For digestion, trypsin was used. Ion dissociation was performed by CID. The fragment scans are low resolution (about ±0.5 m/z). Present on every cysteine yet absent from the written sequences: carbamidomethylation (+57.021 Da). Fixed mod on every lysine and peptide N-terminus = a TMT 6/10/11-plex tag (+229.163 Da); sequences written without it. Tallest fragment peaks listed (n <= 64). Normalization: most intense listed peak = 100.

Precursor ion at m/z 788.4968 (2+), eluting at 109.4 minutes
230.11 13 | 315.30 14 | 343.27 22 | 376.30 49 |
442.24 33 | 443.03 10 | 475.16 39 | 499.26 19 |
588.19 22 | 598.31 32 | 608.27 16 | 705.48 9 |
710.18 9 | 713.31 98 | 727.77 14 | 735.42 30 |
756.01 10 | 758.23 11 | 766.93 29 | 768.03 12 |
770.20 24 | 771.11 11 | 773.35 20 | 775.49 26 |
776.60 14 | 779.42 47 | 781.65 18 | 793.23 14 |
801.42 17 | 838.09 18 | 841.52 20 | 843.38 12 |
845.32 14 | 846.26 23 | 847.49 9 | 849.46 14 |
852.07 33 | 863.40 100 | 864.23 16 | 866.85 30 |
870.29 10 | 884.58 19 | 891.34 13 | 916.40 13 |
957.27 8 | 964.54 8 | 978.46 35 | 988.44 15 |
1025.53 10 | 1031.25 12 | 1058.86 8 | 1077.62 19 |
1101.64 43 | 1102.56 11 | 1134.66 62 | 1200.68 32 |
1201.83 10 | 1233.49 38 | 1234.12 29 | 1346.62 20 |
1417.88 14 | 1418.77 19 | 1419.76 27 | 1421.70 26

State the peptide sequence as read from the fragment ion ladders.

The uncharged mass of the precursor at m/z 788.4968 (2+) is 1574.979 Da.

The y ladder begins at 19.018 (water plus a proton) and is read from the C-terminus:
y1 376.30: +357.28 = K(+229.16)
y2 475.16: +98.86 = V
y3 588.19: +113.03 = L/I
y4 735.42: +147.23 = F
y5 863.40: +127.98 = Q
y6 978.46: +115.06 = D
y7 1077.62: +99.16 = V
y8 1134.66: +57.04 = G
y9 1233.49: +98.83 = V
Difference between MH+ and the last y ion: 342.50 = L/I with the terminal +229.16

Starting from a proton (1.007), the b series reads from the N-terminus:
b1 343.27: +342.26 = L/I with the terminal +229.16
b2 442.24: +98.97 = V
b3 499.26: +57.02 = G
b4 598.31: +99.05 = V
b5 713.31: +115.00 = D
b6 841.52: +128.21 = Q
b7 988.44: +146.92 = F
b8 1101.64: +113.20 = L/I
b9 1200.68: +99.04 = V
Delta (MH+ - H2O - last b): 357.30 = K(+229.16)

Record: peptide LVGVDQFLVK, matched; mass 1574.980 Da, calculated. The ladders do not distinguish L from I.

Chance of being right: 0.99
Identified fragments:
- a1, 315.30
- b1, 343.27
- y1, 376.30
- b2, 442.24
- y2, 475.16
- b3, 499.26
- y3, 588.19
- b4, 598.31
- b5, 713.31
- y4, 735.42
- precursor-H2O 2+, 779.42
- b6, 841.52
- y5, 863.40
- y5 M+1, 864.23
- y6, 978.46
- b7, 988.44
- y7, 1077.62
- b8, 1101.64
- b8 M+1, 1102.56
- y8, 1134.66
- b9, 1200.68
- b9 M+1, 1201.83
- y9, 1233.49